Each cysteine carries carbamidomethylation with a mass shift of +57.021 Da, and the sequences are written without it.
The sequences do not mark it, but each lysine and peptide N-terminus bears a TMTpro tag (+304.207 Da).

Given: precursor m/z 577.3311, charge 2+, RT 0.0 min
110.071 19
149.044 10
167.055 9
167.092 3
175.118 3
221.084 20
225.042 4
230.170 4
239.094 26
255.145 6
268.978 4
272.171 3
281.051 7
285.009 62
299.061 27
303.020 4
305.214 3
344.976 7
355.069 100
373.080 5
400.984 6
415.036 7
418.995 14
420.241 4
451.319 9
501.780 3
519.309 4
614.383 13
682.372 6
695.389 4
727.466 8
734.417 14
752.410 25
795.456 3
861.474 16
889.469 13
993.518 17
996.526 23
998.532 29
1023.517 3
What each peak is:
- 175.118: y1 +R
- 272.171: y2 +P
- 734.417: y6
- 420.241: b1 +D
- 519.309: b2 +V
- 682.372: b3 +Y
- 795.456: b4 +L
- 255.145: y2-17
- 305.214: cleaved tag
Shortlist:
  DVYLSPR	fairly high, 90%
PTMs: only the fixed ones | Theoretical neutral mass: 1152.6464 Da | Order taken from the database: none
Looks chimeric with: STTTGHLIYK/3 at m/z 577.01, with y1 451.319, y2 614.383, b4 695.389, y3 727.466, b5 752.410, b6 889.469

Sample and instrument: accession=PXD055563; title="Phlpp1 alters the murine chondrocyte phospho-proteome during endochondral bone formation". This sample is of Mus musculus origin. Experimental condition: material: chondrocytes; extract: total protein (unenriched); fraction: 01. Digestion was done with trypsin. Recorded on Orbitrap Fusion Lumos.